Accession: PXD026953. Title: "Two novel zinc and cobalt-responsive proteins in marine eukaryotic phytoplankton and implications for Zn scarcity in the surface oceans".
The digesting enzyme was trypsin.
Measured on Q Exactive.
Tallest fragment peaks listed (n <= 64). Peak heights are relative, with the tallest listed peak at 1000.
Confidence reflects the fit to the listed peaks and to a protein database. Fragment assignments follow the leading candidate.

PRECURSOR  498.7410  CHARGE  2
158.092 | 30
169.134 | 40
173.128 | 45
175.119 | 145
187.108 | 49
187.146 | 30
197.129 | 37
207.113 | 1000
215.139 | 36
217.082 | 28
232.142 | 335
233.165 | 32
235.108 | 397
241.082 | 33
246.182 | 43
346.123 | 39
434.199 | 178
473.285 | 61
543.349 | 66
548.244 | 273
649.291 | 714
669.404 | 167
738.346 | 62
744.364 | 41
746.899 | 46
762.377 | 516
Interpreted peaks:
175.119  y1
232.142  y2
434.199  y4
548.244  y5
649.291  y6
762.377  y7
235.108  b2
158.092  y1-NH3
744.364  y7-H2O
207.113  a2
187.146  int. IT-CO
197.129  int. IT-H2O
215.139  int. IT
Best match: SFITNSDGR
Reliability: 99%
Modified residues: none
Monoisotopic mass: 995.4672 Da
Share of listed intensity explained: 84%
Cleavages seen: 6 of 8
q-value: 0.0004
Protein: Parahox neighbor (THAPSDRAFT_39767, B8BWT1)
Residues: 258-266
Measured neutral mass: 995.467 Da
Residues whose order the peaks leave open: S1-F2, S6-D7